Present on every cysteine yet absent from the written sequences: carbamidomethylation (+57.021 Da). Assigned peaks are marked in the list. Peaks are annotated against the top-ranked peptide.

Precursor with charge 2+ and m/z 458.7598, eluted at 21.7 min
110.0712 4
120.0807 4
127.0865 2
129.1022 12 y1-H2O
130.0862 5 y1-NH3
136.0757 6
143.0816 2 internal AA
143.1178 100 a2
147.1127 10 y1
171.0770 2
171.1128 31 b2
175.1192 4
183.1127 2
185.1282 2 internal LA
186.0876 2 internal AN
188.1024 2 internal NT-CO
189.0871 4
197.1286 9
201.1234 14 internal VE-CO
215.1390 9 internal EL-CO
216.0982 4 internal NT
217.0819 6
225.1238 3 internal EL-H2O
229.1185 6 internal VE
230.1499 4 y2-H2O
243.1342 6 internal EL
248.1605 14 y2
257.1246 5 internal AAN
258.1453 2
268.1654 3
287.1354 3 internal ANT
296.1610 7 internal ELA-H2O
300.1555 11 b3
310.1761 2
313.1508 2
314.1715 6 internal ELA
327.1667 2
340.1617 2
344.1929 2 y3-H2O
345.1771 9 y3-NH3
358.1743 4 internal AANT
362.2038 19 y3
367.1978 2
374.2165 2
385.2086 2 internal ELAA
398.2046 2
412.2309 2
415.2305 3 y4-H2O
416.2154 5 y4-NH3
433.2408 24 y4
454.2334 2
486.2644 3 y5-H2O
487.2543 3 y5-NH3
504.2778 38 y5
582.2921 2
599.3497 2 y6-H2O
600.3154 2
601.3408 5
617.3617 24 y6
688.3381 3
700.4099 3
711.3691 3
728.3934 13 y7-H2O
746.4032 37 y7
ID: AVELAANTK (firm, 99%)
Molecular formula: C39H69N11O14
Bonds covered: 7 of 8
Protein's organism: Homo sapiens
Precursor neutral mass: 915.505 Da
Stretches of unproven order: A1-V2

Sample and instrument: Species of origin: Homo sapiens. Proteolysis: trypsin. Spectra were acquired by HCD fragmentation; the instrument was Orbitrap Fusion Lumos.